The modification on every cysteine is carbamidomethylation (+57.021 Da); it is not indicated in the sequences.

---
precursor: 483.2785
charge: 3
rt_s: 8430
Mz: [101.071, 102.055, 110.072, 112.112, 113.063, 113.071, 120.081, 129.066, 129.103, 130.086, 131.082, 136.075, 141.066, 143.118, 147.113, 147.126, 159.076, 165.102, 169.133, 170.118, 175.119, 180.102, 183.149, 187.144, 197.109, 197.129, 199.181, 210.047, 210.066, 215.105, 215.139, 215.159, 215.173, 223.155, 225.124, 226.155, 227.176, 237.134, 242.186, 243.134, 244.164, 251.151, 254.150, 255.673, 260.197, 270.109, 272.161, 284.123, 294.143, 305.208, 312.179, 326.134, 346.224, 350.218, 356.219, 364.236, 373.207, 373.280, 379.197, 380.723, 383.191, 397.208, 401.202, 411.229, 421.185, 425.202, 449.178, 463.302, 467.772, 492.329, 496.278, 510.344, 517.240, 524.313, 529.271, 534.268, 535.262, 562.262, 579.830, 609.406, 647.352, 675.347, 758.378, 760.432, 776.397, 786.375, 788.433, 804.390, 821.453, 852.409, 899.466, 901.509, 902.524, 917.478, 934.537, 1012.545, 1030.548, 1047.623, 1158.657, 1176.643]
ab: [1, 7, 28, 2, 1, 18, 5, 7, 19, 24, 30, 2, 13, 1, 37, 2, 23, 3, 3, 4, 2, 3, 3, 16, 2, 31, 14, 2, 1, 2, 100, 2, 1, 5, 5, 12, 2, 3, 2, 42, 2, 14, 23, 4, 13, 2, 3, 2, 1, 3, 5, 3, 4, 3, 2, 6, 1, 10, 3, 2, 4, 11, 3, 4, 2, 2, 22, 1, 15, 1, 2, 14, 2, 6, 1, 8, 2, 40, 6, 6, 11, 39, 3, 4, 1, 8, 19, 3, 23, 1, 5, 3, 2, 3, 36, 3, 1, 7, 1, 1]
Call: GTIEILN(-nh3)DVHLIK (moderate, 75%)
Measured neutral mass: 1446.814 Da
Interpreted peaks: 147.11 = y1, 934.54 = y8, 131.08 = a2, 110.07 = H immonium, 130.09 = y1-NH3, 821.45 = y7, 159.08 = b2, 254.15 = b3-H2O, 449.18 = int. N(-nh3)DVH, 129.10 = y1-H2O, 187.14 = y3^2, 467.77 = y8^2, 510.34 = y4, 260.20 = y2, 141.07 = b2-H2O, 373.28 = y3, 102.06 = E immonium, 1047.62 = y9, 524.31 = y9^2, 579.83 = y10-H2O^2, 364.24 = int. HLI, 609.41 = y5, 383.19 = b4-H2O, 411.23 = y7^2, 255.67 = y4^2, 350.22 = int. VHL, 305.21 = y5^2, 326.13 = int. LN(-nh3)D, 272.16 = b3, 401.20 = b4, 242.19 = y2-H2O, 425.20 = int. LN(-nh3)DV, 356.22 = int. IEI, 496.28 = b5-H2O, 244.16 = a3, 373.21 = a4, 1158.66 = y10-H2O, 529.27 = b10-H2O^2, 492.33 = y4-H2O, 463.30 = int. VHLI

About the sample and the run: The study's record names Caenorhabditis elegans and Homo sapiens. The enzyme used for digestion was trypsin. Fragmentation: HCD; instrument: Q Exactive HF.